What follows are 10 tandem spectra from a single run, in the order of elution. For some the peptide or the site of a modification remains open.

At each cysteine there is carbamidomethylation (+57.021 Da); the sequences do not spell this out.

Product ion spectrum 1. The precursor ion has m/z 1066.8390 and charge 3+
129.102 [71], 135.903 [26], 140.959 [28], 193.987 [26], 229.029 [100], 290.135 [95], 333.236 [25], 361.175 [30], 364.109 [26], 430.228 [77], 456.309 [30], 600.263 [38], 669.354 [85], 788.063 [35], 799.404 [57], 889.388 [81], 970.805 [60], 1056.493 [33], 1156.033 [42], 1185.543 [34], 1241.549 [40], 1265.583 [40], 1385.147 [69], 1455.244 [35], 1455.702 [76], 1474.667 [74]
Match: KTEAPAAPAAQETKSDGAPASDSKPGSSEAAPSS 60%
Ions assigned:
290.135,y3
361.175,y4
430.228,b4
669.354,b7
889.388,y10
1265.583,y27 2+
1385.147,y30 2+
1474.667,y16

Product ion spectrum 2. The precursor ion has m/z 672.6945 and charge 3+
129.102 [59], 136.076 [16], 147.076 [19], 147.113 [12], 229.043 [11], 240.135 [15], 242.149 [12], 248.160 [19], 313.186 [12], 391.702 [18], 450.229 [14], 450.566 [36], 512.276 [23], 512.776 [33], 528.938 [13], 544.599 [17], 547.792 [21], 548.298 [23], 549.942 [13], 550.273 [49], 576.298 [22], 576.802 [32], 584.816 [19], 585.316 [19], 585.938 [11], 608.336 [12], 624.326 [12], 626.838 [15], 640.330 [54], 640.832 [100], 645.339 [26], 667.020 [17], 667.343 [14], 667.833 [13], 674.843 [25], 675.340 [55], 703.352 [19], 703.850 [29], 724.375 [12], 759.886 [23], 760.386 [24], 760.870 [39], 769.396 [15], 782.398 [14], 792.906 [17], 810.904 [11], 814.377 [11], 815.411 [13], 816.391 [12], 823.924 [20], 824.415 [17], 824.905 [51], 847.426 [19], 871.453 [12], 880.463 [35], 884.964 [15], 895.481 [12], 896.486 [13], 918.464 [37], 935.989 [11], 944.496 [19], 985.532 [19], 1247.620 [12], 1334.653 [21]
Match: KQLQALSSELAQARDETK 99%
Modifications: none; Chemical formula: C84H146N26O31; Error: -1.5 ppm
Ions assigned:
129.102,y1-H2O
147.113,y1
240.135,b2-NH3
248.160,y2
313.186,int. LQA
667.020,precursor-NH3 3+
667.833,y12 2+
724.375,y13 2+
759.886,y14 2+
760.386,y14 2+ 13C
815.411,y15-NH3 2+
823.924,y15 2+
847.426,y7
871.453,y16-H2O 2+
880.463,y16 2+
884.964,b16 2+
918.464,y8
935.989,y17-NH3 2+
944.496,y17 2+
985.532,b9
1247.620,y11
1334.653,y12

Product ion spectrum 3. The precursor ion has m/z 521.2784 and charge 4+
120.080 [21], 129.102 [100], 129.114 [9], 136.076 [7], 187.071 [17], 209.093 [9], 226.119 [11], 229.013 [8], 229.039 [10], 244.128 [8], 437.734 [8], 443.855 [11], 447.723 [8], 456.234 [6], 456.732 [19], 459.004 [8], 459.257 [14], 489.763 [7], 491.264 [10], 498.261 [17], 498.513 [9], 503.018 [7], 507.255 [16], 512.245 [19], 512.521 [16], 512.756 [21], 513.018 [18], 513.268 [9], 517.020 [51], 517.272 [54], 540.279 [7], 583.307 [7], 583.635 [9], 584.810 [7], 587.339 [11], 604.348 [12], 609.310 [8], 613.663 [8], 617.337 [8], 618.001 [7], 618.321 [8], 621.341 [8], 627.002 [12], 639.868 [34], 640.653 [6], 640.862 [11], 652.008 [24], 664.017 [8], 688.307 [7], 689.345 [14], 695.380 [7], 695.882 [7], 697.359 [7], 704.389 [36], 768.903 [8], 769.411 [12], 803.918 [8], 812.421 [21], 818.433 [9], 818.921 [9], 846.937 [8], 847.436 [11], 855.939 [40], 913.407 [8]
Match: KDKSSEEAVREVHRLIEG 90%
Modifications: none; Chemical formula: C87H148N28O31; Error: -1.0 ppm
Ions assigned:
129.114,Imm-R
187.071,y2-H2O
226.119,b2-H2O
244.128,b2
459.257,b4
517.020,precursor-NH3 4+
517.272,precursor-NH3 4+ 13C
604.348,y10 2+
613.663,y16 3+
639.868,y11 2+
652.008,y17 3+
695.380,y12-H2O 2+
695.882,y12-NH3 2+
704.389,y12 2+
768.903,y13 2+
769.411,y13 2+ 13C
803.918,y14-NH3 2+
812.421,y14 2+
846.937,y15-H2O 2+
847.436,y15-NH3 2+
855.939,y15 2+

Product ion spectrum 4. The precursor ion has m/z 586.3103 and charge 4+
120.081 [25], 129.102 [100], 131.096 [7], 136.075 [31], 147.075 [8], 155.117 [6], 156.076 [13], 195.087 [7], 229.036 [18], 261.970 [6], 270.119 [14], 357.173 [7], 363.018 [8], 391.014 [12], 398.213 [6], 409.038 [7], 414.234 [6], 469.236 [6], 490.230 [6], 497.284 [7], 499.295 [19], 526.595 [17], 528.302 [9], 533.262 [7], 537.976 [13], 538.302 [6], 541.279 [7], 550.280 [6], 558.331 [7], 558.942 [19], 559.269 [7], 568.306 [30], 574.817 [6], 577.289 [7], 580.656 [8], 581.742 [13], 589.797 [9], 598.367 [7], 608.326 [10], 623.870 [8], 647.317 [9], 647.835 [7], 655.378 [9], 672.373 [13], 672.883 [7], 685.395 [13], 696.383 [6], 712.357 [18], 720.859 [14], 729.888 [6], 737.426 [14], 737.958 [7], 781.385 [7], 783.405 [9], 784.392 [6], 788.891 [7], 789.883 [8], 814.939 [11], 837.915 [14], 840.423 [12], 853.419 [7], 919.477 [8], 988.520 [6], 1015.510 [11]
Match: KQPAPKPEPSFSEYASVQVPR 90%
Modifications: none; Chemical formula: C106H164N28O32; Error: +2.3 ppm
Ions assigned:
120.081,b2-H2O 2+
136.075,Imm-Y
499.295,y4
598.367,y5
647.835,b12 2+
685.395,y6
712.357,b13 2+
789.883,y14-NH3 2+
837.915,y15-H2O 2+
919.477,y8

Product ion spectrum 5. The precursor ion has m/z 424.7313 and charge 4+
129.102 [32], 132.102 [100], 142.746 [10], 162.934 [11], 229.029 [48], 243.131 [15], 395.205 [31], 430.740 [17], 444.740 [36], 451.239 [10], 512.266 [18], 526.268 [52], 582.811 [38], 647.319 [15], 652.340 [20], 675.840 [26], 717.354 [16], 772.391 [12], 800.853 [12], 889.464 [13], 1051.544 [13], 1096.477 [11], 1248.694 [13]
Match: KALSDHHVYLEGTLL 99%
Modifications: none; Chemical formula: C77H122N20O23; Error: -1.8 ppm
Ions assigned:
132.102,y1
395.205,b7 2+
444.740,b8 2+
526.268,b9 2+
582.811,b10 2+
652.340,b6
675.840,b12 2+
717.354,b13-H2O 2+
1051.544,b9

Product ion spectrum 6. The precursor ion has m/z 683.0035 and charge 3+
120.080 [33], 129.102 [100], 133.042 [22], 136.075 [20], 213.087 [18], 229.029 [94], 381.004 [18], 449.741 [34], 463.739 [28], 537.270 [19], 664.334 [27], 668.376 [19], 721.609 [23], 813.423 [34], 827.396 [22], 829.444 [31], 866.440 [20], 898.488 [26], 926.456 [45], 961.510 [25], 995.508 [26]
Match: KERYSYVCPDLVKEFN 90%
Modifications: only the fixed ones; Chemical formula: C92H139N23O28S; Error: +0.3 ppm
Ions assigned:
120.080,Imm-F
133.042,Imm-C(cam)
136.075,Imm-Y
463.739,b7 2+
537.270,y4
664.334,b5
827.396,b6
926.456,b7
961.510,y8

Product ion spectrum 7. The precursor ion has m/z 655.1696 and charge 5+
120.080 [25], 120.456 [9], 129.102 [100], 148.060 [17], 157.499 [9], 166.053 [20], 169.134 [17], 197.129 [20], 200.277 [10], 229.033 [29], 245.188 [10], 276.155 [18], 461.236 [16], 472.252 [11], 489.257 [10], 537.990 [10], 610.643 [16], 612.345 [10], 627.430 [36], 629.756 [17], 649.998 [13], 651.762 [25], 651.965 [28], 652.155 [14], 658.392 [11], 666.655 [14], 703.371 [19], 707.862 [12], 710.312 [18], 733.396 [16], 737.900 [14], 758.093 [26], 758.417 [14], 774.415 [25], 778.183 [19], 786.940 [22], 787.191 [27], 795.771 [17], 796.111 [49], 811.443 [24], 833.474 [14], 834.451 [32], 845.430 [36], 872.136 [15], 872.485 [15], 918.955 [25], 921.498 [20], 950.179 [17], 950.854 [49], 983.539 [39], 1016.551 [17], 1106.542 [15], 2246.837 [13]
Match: KPVVSFIAGLTAPPGRRMGHAGAIIAGGKGGAKE 90%
Modifications: none; Chemical formula: C145H243N45O39S; Error: -0.6 ppm
Ions assigned:
120.080,Imm-F
148.060,y1
276.155,y2
461.236,y5
651.762,precursor-NH3 5+
651.965,precursor-NH3 5+ 13C
658.392,b6
703.371,y8
758.093,b23 3+
774.415,y9
795.771,b24 3+
833.474,b25 3+
834.451,y27 3+
872.136,y28 3+
950.179,y30 3+
983.539,y11-NH3

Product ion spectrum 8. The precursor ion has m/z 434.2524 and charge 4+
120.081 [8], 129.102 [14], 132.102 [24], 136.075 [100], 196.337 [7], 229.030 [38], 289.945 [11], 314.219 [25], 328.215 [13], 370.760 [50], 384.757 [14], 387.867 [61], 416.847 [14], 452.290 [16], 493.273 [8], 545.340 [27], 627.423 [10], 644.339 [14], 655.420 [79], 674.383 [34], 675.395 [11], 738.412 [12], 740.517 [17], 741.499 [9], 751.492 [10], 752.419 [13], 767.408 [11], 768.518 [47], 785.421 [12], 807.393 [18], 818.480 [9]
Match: KRISGLIYEETRGVL 90%
Modifications: none; Chemical formula: C77H132N22O23; Error: -1.8 ppm
Ions assigned:
132.102,y1
136.075,Imm-Y
328.215,b6 2+
384.757,b7 2+
545.340,y5
655.420,b6
674.383,y6
740.517,a7
751.492,b7-NH3
752.419,b13 2+
768.518,b7
785.421,y7-H2O

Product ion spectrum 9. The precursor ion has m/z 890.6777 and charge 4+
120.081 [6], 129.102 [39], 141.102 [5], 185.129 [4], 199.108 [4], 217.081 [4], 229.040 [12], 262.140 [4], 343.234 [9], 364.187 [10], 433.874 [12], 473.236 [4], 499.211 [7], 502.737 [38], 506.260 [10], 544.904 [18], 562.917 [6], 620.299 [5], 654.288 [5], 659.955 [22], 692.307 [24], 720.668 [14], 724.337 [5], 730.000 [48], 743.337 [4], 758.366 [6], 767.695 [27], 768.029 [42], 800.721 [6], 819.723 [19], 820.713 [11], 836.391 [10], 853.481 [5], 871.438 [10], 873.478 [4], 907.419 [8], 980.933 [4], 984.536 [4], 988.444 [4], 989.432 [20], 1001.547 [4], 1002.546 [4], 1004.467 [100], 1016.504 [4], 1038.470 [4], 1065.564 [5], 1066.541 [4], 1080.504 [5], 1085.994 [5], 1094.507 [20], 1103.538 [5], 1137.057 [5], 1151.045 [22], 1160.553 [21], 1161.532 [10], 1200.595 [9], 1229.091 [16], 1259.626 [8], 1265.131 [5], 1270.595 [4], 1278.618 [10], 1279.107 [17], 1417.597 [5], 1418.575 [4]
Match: KAASDLMSYCEQHARNDPLLVGVPASENPFKD 90%
Modifications: only the fixed ones; Chemical formula: C153H239N43O51S2; Error: -1.5 ppm
Ions assigned:
120.081,Imm-F
217.081,int. SE
262.140,y2
473.236,b5
499.211,int. PASEN
502.737,y9 2+
506.260,y4
620.299,y5
659.955,b17 3+
692.307,b18 3+
730.000,b19 3+
767.695,b20 3+
768.029,b20 3+ 13C
800.721,b21 3+
819.723,b22 3+
836.391,y7
907.419,y8
980.933,b17-NH3 2+
989.432,b17 2+
1004.467,y9
1085.994,b19-NH3 2+
1094.507,b19 2+
1103.538,y10
1151.045,b20 2+
1160.553,y11
1229.091,b22 2+
1259.626,y12
1278.618,b23 2+

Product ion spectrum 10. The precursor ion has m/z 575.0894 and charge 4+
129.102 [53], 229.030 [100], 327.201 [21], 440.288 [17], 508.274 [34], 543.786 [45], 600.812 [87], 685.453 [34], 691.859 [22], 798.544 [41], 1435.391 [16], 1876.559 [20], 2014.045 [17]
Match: KSVRGCIVDANLSVLNLVIVK 90%
Modifications: only the fixed ones; Chemical formula: C101H181N29O29S; Error: -0.7 ppm
Ions assigned:
129.102,y1-H2O
327.201,int. VLN
440.288,int. VLNL
508.274,b9 2+
543.786,b10 2+
600.812,b11 2+
685.453,y6
691.859,b13-H2O 2+
798.544,y7

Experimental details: The material is from Homo sapiens. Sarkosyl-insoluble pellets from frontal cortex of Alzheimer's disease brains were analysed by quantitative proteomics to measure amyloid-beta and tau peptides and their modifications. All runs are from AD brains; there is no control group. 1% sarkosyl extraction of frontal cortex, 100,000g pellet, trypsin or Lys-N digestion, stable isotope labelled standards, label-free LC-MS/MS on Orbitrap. Experimental condition: material: frontal cortex; clinical group: Alzheimer's disease. Digestion: Lys-N. Instrument: Orbitrap Eclipse, HCD.